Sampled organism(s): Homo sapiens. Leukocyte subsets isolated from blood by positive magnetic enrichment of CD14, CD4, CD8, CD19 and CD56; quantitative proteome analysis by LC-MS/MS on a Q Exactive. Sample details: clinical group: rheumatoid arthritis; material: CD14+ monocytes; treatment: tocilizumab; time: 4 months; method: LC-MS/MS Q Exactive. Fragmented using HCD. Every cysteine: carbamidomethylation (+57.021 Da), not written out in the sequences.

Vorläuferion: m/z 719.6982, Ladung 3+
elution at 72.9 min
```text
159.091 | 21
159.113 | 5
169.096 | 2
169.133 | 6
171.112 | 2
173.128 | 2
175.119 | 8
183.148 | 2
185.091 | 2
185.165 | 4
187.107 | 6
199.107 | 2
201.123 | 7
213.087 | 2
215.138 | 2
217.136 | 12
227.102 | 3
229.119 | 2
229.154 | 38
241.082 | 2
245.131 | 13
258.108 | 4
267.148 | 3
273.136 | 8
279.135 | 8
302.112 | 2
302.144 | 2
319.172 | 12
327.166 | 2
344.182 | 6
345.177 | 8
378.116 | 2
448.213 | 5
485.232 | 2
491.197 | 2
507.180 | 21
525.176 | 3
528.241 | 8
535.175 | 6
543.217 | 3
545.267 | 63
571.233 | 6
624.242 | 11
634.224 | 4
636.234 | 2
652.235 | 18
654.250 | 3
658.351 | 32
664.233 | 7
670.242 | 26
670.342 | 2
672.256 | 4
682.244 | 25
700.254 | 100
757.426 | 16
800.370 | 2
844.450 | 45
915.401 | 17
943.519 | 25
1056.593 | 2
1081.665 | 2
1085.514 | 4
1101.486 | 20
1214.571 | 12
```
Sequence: KDTPTQEDWLVSVLPEGSR
Chance of being right: 99%
Alternatives: -
Modifications: none
Molecular formula: C94H149N25O33
Calculated monoisotopic mass: 2156.0750 Da
Mass error: -1.0 ppm
Explained intensity: 49%
Bonds covered: 12 of 18
Neutral mass: 2156.073 Da
Order taken from the database: K1-T3, P4-E7, G17-S18
Annotated peaks: 159.091 Imm-W, 159.113 VS-CO internal, 169.096 VS-H2O internal, 171.112 TP-CO internal, 175.119 y1, 187.107 VS internal, 199.107 TP internal, 227.102 b2-NH3, 258.108 QE internal, 273.136 y5^2, 302.112 DW internal, 302.144 y3-NH3, 319.172 y3, 327.166 b3-H2O, 345.177 b3, 448.213 y4, 528.241 y5-NH3, 545.267 y5, 571.233 PTQED internal, 658.351 y6, 670.342 y12-H2O^2, 757.426 y7, 800.370 b7, 844.450 y8, 915.401 b8, 943.519 y9, 1056.593 y10, 1101.486 b9, 1214.571 b10